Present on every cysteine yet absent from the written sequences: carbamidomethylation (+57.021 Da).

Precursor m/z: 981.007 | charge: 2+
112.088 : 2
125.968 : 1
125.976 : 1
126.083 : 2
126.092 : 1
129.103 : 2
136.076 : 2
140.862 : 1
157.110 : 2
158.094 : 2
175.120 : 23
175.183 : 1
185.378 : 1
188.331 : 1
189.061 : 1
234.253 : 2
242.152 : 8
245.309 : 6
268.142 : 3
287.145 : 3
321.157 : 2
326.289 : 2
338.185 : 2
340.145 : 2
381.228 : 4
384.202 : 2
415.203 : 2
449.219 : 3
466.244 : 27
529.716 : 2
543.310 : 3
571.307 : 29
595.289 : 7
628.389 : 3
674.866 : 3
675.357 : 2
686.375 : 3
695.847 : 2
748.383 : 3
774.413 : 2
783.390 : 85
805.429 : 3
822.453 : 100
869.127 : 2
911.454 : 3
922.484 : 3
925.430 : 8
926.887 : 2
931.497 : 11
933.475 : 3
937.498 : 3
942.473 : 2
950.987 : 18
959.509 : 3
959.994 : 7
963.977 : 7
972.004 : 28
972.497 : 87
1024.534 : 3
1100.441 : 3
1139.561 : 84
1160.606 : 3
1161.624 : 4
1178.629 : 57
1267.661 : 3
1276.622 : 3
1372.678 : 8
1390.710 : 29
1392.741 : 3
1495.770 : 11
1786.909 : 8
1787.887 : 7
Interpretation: [Acetyl]-MLQRPDQLDKVEQYR
Confidence: 99%
Chemical formula: C84H137N25O27S
Theoretical neutral mass: 1959.9836 Da
Matched intensity: 82%
Source protein: Exocyst complex component 3 (EXOC3, O60645)
Species: Homo sapiens
Observed mass: 1959.999 Da
Residues whose order the peaks leave open: M1-L2, P5-D6
Ions assigned: 822.45 is y6, 972.50 is p-NH3++, 783.39 is b6, 1139.56 is b9, 1178.63 is y9, 1390.71 is y11, 571.31 is b4, 972.00 is p-H2O++, 466.24 is y3, 175.12 is y1, 1495.77 is b12, 1786.91 is b14, 242.15 is LQ internal, 595.29 is y4, 911.45 is b7, 1276.62 is y10-NH3, 1024.53 is b8, 805.43 is y6-NH3, 449.22 is y3-NH3, 1267.66 is b10, 287.15 is b2, 1160.61 is y9-H2O, 674.87 is b11-H2O++, 543.31 is a4, 748.38 is b12++, 321.16 is y2-NH3, 675.36 is b11-NH3++, 136.08 is imm. Y, 415.20 is b3, 338.19 is y2, 157.11 is y1-H2O, 112.09 is imm. R-NH3, 158.09 is y1-NH3

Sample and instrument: The origin of the sample is Homo sapiens. Frag. method: HCD.